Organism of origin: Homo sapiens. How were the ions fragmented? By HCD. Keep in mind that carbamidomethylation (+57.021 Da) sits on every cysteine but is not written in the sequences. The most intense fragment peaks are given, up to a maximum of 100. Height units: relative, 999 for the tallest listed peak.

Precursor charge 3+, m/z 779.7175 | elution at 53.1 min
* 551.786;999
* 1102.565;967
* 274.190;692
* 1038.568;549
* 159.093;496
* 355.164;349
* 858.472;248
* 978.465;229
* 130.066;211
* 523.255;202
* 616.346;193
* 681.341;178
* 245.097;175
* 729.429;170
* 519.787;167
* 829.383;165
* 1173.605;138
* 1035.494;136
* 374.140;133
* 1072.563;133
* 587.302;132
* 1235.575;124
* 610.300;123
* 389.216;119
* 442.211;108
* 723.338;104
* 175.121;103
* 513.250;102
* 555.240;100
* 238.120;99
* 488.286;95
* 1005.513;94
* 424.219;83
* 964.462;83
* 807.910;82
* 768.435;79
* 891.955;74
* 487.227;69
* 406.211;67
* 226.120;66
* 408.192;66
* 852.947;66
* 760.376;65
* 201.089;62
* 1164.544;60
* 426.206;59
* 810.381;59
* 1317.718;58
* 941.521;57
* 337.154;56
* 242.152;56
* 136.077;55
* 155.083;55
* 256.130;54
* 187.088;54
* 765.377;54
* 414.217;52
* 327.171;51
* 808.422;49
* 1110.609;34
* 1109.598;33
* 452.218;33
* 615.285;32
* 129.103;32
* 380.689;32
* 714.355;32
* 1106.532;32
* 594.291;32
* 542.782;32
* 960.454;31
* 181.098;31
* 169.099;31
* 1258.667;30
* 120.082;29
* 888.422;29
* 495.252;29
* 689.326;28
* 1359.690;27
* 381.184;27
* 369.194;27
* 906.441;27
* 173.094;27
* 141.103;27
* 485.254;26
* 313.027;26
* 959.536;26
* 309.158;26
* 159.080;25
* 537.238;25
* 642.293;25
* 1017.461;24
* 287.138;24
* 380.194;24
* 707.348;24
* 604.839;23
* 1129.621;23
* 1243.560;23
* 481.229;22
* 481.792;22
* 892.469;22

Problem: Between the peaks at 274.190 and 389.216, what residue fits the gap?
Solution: The interval measures 115.026 and matches aspartate (D), residue mass 115.027.

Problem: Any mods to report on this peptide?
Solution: Yes, record oxidation on M15.

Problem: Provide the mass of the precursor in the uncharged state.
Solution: It comes to 2336.131 Da, via (m/z − 1.00728) × 3.

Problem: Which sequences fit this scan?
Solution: EAPGAEPAPSAWAPM[Oxidation]ELQVDVR (99%)

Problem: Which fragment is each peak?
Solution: 141.103 [internal AP-CO] | 155.083 [internal PG] | 159.080 [internal SA] | 159.093 [imm. W] | 169.099 [internal AP] | 173.094 [a2] | 175.121 [y1] | 201.089 [b2] | 226.120 [internal APG] | 238.120 [internal APS-H2O] | 242.152 [internal LQ] | 245.097 [internal PM[Oxidation]] | 256.130 [internal APS] | 274.190 [y2] | 327.171 [a4] | 337.154 [b4-H2O] | 355.164 [b4] | 374.140 [internal PM[Oxidation]E] | 389.216 [y3] | 408.192 [b5-H2O] | 426.206 [b5] | 442.211 [internal PSAW] | 452.218 [internal PGAEP] | 487.227 [internal PM[Oxidation]EL] | 488.286 [y4] | 513.250 [internal PSAWA] | 519.787 [y9-CH4SO++] | 523.255 [internal PGAEPA] | 537.238 [b6-H2O] | 542.782 [y9-H2O++] | 551.786 [y9++] | 555.240 [b6] | 587.302 [y10++] | 610.300 [internal PAPSAW] | 615.285 [internal PM[Oxidation]ELQ] | 616.346 [y5] | 707.348 [y12-NH3++] | 714.355 [internal PM[Oxidation]ELQV] | 723.338 [b8] | 729.429 [y6] | 807.910 [y14++] | 858.472 [y7] | 891.955 [y16++] | 960.454 [b11-H2O] | 978.465 [b11] | 1005.513 [y8] | 1038.568 [y9-CH4SO] | 1102.565 [y9] | 1109.598 [y10-CH4SO] | 1110.609 [y10-CH4SO iso1] | 1164.544 [b12] | 1173.605 [y10] | 1235.575 [b13] | 1359.690 [y11]

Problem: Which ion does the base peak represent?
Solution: m/z 551.786 is y9++: the last 9 residues (PMELQVDVR), charge 2+.

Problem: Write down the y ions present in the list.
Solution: y1, y2, y3, y4, y5, y6, y7, y8, y9, y10, y11, y14 and y16.

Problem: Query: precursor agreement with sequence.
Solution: The error is +8.5 ppm, given a calculated m/z of 779.7108.